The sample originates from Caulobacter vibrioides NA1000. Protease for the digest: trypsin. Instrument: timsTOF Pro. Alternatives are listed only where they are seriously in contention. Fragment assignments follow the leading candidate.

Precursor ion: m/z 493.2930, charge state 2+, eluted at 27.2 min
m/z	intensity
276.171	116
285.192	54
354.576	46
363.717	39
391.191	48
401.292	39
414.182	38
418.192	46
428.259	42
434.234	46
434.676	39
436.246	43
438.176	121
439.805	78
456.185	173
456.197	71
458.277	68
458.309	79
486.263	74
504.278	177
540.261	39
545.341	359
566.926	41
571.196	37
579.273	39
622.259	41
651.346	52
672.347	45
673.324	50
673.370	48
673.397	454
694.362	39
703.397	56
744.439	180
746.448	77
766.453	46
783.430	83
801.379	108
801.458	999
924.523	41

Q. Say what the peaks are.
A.
  401.292 y3 +LIR
  458.309 y4 +G
  545.341 y5 +S
  673.397 y6 +Q
  744.439 y7 +A
  801.458 y8 +G
  363.717 y7-H2O^2+

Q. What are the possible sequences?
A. ALGAQSGLIR
ID confidence: 0.99

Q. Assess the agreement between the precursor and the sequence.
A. The calculated m/z comes out at 493.2931, for an error of -0.2 ppm.

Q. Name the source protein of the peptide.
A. Oxidoreductase (CCNA_01834, A0A0H3C977), residues 296 to 305.

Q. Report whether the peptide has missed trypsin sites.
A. Zero missed sites.